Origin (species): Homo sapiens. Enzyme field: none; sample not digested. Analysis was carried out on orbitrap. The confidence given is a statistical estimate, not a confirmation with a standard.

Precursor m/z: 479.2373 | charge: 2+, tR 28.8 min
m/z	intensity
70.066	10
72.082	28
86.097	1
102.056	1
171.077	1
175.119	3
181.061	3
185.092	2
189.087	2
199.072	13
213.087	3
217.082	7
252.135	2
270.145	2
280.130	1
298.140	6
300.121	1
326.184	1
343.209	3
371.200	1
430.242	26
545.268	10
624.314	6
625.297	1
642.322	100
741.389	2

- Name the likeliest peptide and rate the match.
  ESVPDSPAR (99%)

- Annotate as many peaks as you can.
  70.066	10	imm P
72.082	28	imm V
86.097	1	n/a
102.056	1	a1
171.077	1	n/a
175.119	3	y1
181.061	3	n/a
185.092	2	int. SP
189.087	2	a2
199.072	13	b2-H2O
213.087	3	int. PD
217.082	7	b2
252.135	2	n/a
270.145	2	n/a
280.130	1	n/a
298.140	6	b3-H2O
300.121	1	int. PDS
326.184	1	y3-NH3
343.209	3	y3
371.200	1	y7 2+
430.242	26	y4
545.268	10	y5
624.314	6	y6-H2O
625.297	1	y6-NH3
642.322	100	y6
741.389	2	y7

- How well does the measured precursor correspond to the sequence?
  Calculated m/z: 479.2354; error: +3.9 ppm.

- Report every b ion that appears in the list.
  b2.

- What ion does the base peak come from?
  m/z 642.322 is y6: the last 6 residues (PDSPAR), charge 1+.